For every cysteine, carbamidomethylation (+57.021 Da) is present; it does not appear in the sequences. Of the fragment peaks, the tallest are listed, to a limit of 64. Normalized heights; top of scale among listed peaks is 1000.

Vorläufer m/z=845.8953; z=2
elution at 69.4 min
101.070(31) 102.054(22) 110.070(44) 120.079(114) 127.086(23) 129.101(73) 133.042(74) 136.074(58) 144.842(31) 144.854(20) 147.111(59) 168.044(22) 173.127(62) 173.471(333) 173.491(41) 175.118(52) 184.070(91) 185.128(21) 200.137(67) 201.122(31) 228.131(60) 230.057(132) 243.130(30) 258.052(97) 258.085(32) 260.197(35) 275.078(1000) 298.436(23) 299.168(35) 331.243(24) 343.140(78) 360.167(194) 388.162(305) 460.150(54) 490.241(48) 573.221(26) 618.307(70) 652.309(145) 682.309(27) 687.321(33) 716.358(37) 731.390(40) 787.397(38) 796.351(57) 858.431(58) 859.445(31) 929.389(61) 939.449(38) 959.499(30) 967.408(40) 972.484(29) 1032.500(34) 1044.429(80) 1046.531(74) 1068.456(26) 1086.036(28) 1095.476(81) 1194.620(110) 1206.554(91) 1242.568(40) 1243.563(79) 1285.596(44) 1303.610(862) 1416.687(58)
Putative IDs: {"CNIPCSDLLQDDLK": "99%"}
Modified residues: only the fixed ones; Theoretical neutral mass: 1689.7702 Da; Mass error: +3.5 ppm; Bond coverage: 10 of 13; Measured neutral mass: 1689.776 Da; Stretches of unproven order: C1-N2, D7-L8
Ion assignments:
* 275.078 = b2
* 1303.610 = y11
* 388.162 = b3
* 360.167 = a3
* 652.309 = y11^2
* 258.052 = b2-NH3
* 1206.554 = y10
* 133.042 = a1
* 1046.531 = y9
* 129.101 = y1-H2O
* 618.307 = y5
* 200.137 = int(NI-CO)
* 228.131 = int(NI)
* 147.111 = y1
* 1416.687 = y12
* 460.150 = int(PCSD)
* 490.241 = y4
* 1285.596 = y11-H2O
* 731.390 = y6
* 260.197 = y2
* 101.070 = imm Q
* 959.499 = y8

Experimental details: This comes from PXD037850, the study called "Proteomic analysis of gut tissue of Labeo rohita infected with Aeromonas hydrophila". The sample was prepared from Labeo rohita. Recorded for this sample: material: intestine tissue; treatment: vehicle (PBS injection); time: 48 hours post infection. Enzyme used for proteolysis: trypsin. MS2 spectra: HCD, acquired on Orbitrap Fusion.